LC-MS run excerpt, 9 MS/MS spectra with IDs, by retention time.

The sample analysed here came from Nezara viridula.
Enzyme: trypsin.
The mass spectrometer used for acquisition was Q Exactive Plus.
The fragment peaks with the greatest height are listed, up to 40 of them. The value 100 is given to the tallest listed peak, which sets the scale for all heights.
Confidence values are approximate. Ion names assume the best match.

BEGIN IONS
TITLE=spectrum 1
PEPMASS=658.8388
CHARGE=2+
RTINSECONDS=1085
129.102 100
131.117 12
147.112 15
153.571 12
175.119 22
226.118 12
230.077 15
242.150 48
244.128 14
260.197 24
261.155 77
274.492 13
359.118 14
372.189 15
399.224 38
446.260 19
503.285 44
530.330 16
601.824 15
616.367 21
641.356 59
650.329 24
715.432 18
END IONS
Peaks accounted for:
y1-H2O	129.10
y2	261.16
y4	503.29
prec-NH3(2+)	650.33
y5	616.37
y6	715.43
y3-H2O	372.19
b2	230.08
y1	147.11
y2-NH3	244.13
b3	359.12
Peptide call: DNEDKVILENK
Estimated probability: 0.99
Bonds covered: 7 of 10 | Neutral mass: 1315.663 Da

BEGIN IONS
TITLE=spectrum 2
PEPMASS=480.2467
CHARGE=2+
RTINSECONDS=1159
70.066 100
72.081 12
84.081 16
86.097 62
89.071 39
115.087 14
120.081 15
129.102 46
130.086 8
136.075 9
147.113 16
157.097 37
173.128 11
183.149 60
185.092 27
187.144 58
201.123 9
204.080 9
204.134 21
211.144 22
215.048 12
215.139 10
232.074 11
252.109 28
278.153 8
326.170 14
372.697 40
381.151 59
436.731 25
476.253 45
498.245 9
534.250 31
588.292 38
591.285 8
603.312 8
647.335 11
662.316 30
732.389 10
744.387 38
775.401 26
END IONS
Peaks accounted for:
imm. P	70.07
imm. L/I	86.10
y1-H2O	129.10
y4	476.25
a2	157.10
y6	662.32
b2	185.09
y7	775.40
y8(2+)	436.73
imm. K-NH3	84.08
y1	147.11
y1-NH3	130.09
y5	591.29
y2	278.15
Peptide call: SPLADPTMK
Estimated probability: 0.99
Bonds covered: 7 of 8 | Neutral mass: 958.479 Da

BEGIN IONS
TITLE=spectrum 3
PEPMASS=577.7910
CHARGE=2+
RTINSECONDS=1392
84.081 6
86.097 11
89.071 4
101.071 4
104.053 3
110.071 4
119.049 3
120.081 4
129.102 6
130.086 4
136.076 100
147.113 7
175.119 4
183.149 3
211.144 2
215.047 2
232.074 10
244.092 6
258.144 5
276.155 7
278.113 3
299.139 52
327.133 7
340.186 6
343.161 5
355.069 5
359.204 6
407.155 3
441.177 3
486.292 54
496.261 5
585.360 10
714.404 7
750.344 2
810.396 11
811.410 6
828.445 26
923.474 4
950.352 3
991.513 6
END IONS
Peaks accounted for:
imm. Y	136.08
y4	486.29
a2	299.14
y7	828.45
imm. L/I	86.10
y5	585.36
b2	327.13
y6	714.40
y1	147.11
y2	276.16
int. PIE	340.19
y1-H2O	129.10
imm. K-NH3	84.08
y8	991.51
int. NE	244.09
int. NEV	343.16
y2-H2O	258.14
y8(2+)	496.26
y1-NH3	130.09
int. YN	278.11
b3	441.18
int. PI-CO	183.15
int. YNE	407.16
int. PI	211.14
Peptide call: YYNEVPIEK
Estimated probability: 0.99
Bonds covered: 7 of 8 | Neutral mass: 1153.567 Da

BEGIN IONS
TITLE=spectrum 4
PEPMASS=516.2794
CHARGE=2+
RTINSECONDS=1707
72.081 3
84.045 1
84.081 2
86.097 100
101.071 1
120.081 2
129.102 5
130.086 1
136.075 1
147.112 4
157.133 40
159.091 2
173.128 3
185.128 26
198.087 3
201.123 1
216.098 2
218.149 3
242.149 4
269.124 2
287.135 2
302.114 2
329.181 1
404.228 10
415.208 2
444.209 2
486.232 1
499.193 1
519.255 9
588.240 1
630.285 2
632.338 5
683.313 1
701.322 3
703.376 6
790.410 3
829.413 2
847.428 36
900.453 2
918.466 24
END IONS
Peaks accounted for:
imm. L/I	86.10
a2	157.13
y8	847.43
b2	185.13
y9	918.47
y3	404.23
y4	519.26
y6	703.38
y5	632.34
y1-H2O	129.10
y1	147.11
b3	242.15
y7	790.41
y2	218.15
int. AGS-H2O	198.09
y8-H2O	829.41
imm. K-NH3	84.08
int. AGSA	287.14
y9-H2O	900.45
y8-H2O(2+)	415.21
int. AGS	216.10
imm. W	159.09
int. DW	302.11
b4	329.18
y2-NH3	201.12
int. AIDW	486.23
y1-NH3	130.09
Peptide call: IAGSAIDWAK
Estimated probability: 0.99
Bonds covered: 9 of 9 | Neutral mass: 1030.544 Da

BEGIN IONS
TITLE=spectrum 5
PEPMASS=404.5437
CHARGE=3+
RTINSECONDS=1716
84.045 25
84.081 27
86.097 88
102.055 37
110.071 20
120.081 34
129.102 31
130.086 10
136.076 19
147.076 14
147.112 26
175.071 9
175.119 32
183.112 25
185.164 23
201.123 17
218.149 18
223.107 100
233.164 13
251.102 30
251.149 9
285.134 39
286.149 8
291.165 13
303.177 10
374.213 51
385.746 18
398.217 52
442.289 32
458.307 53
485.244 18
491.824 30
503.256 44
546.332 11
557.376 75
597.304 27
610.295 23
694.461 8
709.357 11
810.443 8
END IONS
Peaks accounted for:
imm. L/I	86.10
b3	398.22
y3	374.21
y4	503.26
b2	285.13
imm. E	102.06
imm. F	120.08
y1	175.12
imm. E-H2O	84.05
b5	610.30
imm. H	110.07
y4-H2O	485.24
b6	709.36
y2	303.18
y2-NH3	286.15
Peptide call: FHLPDVEAQR
Estimated probability: 0.99
Bonds covered: 7 of 9 | Neutral mass: 1210.609 Da

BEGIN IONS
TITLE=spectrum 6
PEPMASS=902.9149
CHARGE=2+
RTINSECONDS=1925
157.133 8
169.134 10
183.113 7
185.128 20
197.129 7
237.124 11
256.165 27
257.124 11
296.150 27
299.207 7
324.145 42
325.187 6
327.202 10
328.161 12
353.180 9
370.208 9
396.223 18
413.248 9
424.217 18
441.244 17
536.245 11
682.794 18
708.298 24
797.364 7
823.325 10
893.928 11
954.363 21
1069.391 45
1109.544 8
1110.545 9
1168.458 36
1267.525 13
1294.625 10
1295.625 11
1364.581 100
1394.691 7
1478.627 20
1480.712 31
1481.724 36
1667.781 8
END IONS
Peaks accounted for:
y12	1364.58
y9	1069.39
y10	1168.46
b3	256.17
y6	708.30
y8	954.36
b2	185.13
y13	1478.63
y12(2+)	682.79
b5-NH3	424.22
b5	441.24
y11	1267.53
int. AAAN	328.16
int. AAN	257.12
y4	536.25
y7	823.33
b4	327.20
int. PV-CO	169.13
a5	413.25
a2	157.13
int. PV	197.13
a4	299.21
Peptide call: IAAANPVVDMDGDEMTR
Estimated probability: 0.99
Bonds covered: 11 of 16 | Neutral mass: 1803.815 Da
Further peaks fit a co-eluting peptide: HWSVNAAQIC[+57.0215]TYTPR, charge 2, m/z 902.43; its peaks: b2 324.15, y6 797.36, y9 1109.54, y11 1294.63, y13 1480.71

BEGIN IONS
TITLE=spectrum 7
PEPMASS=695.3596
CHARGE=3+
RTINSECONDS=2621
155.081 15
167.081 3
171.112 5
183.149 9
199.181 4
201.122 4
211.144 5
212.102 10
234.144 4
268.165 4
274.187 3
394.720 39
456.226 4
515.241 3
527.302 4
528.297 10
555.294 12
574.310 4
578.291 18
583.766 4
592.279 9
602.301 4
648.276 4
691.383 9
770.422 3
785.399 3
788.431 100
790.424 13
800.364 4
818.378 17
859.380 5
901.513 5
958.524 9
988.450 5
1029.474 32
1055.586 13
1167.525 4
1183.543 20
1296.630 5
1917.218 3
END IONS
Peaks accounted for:
y7	788.43
y7(2+)	394.72
b9	1029.47
b11	1183.54
y5	578.29
b7	818.38
int. PG	155.08
y10	1055.59
int. PLMNV	555.29
int. PN	212.10
y10(2+)	528.30
y6	691.38
int. LP-CO	183.15
b11(2+)	592.28
y9	958.52
b2	171.11
y8	901.51
int. LP	211.14
b12	1296.63
y2	234.14
int. PGL	268.17
a5	574.31
int. PLMN	456.23
b11-NH3(2+)	583.77
b7-H2O	800.36
b5	602.30
y7-H2O	770.42
b9(2+)	515.24
Peptide call: AVFFHSEPNPGLPLMNVSK
Estimated probability: 0.99
Bonds covered: 10 of 18 | Neutral mass: 2083.057 Da

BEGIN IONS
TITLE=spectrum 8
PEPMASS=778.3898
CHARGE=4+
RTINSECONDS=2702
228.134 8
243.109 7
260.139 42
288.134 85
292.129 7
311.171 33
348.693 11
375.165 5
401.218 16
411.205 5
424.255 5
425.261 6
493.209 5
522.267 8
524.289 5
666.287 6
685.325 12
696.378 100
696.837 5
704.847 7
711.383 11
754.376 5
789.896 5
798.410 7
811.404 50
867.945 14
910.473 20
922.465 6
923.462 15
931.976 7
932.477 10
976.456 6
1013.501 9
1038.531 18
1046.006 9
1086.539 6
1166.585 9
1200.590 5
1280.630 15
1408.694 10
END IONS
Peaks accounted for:
y6	696.38
b2	288.13
y7	811.40
a2	260.14
int. PVN	311.17
y8	910.47
y9	1038.53
b3	401.22
y11	1280.63
y16-NH3(2+)	923.46
y15(2+)	867.95
int. PVNPNY	685.33
y6(2+)	348.69
b6	711.38
y16(2+)+i	932.48
y12	1408.69
y17(2+)	1013.50
y10	1166.59
int. LN	228.13
int. PVNPN	522.27
y16(2+)	931.98
int. YQ	292.13
y12(2+)	704.85
int. QN	243.11
y3	425.26
int. PNYYQ	666.29
y20(2+)	1200.59
y13(2+)	754.38
int. PNY	375.17
int. LPVN	424.26
Peptide call: TWLPVNPNYYQLNVQNQQVDPSSHLR
Estimated probability: 0.99
Bonds covered: 15 of 25 | Neutral mass: 3109.530 Da

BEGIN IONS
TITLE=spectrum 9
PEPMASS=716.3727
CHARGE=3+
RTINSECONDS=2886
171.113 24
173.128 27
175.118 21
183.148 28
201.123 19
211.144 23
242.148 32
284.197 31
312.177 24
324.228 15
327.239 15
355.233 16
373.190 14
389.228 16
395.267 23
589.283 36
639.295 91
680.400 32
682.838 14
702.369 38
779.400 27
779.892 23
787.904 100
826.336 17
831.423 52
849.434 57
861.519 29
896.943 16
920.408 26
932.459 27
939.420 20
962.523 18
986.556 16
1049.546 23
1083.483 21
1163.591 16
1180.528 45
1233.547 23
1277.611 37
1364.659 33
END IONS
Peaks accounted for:
y13(2+)	787.90
y6	849.43
y14(2+)	831.42
y5	702.37
y4	589.28
y11	1364.66
int. GIA	242.15
b3	284.20
int. PL-CO	183.15
y16(2+)	932.46
int. LS-CO	173.13
y13-NH3(2+)	779.40
y2	312.18
b2	171.11
y8	1049.55
int. PL	211.14
y1	175.12
int. LS	201.12
y7	962.52
y15(2+)	896.94
b4	355.23
y9	1163.59
a4	327.24
y11(2+)	682.84
int. GIAM	373.19
Peptide call: IGIAMSPLSNNSLFLNYHR
Estimated probability: 0.99
Bonds covered: 14 of 18 | Neutral mass: 2146.096 Da